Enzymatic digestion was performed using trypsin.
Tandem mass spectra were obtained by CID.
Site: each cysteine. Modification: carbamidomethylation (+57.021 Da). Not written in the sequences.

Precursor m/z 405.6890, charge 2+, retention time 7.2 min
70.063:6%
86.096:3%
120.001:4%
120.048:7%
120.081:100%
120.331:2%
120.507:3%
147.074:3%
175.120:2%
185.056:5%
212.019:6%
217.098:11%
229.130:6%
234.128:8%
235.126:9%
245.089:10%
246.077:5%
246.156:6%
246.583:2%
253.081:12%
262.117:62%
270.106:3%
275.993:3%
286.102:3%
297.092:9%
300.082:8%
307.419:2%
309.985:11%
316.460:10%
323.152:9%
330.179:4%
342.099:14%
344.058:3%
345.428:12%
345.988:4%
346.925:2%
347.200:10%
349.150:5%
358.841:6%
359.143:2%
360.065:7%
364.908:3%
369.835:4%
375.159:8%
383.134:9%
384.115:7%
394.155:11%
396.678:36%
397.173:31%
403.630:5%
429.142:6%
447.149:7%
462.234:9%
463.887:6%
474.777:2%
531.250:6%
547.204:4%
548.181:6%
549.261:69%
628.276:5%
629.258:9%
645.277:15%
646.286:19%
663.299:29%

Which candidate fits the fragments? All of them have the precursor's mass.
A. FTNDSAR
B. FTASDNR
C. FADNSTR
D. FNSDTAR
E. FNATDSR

D, peptide FNSDTAR. b and y ions matched: 3 for A, 2 for B, 2 for C, 8 for D and 4 for E.

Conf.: 0.99
Peak labels: 120.081: imm(F), 175.120: y_1, 229.130: y_2-NH3, 234.128: a_2, 245.089: b_2-NH3, 246.156: y_2, 262.117: b_2, 323.152: y_6-H2O 2+, 330.179: y_3-NH3, 347.200: y_3, 349.150: b_3, 396.678: precursor-H2O 2+, 397.173: precursor-NH3 2+, 447.149: b_4-NH3, 462.234: y_4, 531.250: y_5-H2O, 549.261: y_5, 646.286: y_6-NH3, 663.299: y_6